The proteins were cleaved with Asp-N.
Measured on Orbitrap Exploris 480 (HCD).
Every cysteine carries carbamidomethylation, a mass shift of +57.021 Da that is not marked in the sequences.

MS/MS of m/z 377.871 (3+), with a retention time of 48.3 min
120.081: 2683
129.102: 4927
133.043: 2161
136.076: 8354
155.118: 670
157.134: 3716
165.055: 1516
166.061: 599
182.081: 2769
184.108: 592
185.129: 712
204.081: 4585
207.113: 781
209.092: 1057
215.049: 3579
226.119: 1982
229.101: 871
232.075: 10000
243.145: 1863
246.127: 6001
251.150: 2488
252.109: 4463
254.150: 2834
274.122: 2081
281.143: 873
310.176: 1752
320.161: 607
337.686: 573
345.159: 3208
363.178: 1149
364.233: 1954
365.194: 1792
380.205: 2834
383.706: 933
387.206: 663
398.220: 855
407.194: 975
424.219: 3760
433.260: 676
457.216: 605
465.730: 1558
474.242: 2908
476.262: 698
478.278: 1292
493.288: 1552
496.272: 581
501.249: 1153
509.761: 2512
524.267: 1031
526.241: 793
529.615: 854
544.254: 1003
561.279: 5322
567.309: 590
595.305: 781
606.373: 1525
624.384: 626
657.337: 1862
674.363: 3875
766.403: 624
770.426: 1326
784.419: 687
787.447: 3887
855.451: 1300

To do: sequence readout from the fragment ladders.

Precursor neutral mass is 1130.591 Da (m/z 377.871, charge state 3+).

y series read C-terminus first; origin at water plus a proton (19.018):
y1 182.081: +163.063 = Y
y2 310.176: +128.095 = K
y3 424.219: +114.043 = N
y4 561.279: +137.060 = H
y5 674.363: +113.084 = L/I
y6 787.447: +113.084 = L/I
Mass difference, last y ion to MH+: 344.15 = a stretch that the mass alone does not identify

The b series goes from the N-terminus, and its starting value is a proton (1.007):
b2 185.129: +184.122 = a gap, perhaps A + L/I
b3 345.159: +160.030 = C(+57.02)

Result: [gap 184.122]CLLHNKY, incomplete where a mass is shown. I and L are not distinguished.

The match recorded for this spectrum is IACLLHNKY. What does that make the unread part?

184.122 = IA (calculated 184.121)
Whole peptide: calculated 1130.591 Da, measured 1130.591.

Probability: 0.99
Annotation:
mz,ion
133.043,C(cam) immonium
136.076,Y immonium
157.134,a2+
182.081,y1+
185.129,b2+
281.143,y4++
310.176,y2+
337.686,y5++
345.159,b3+
364.233,internal LLH
365.194,internal LHN
380.205,internal HNK
387.206,internal CLL
407.194,y3-NH3+
424.219,y3+
465.730,y7-NH3++
474.242,y7++
478.278,internal LLHN
493.288,internal LHNK
501.249,y8-NH3++
509.761,y8++
524.267,internal CLLH
544.254,y4-NH3+
561.279,y4+
657.337,y5-NH3+
674.363,y5+
770.426,y6-NH3+
787.447,y6+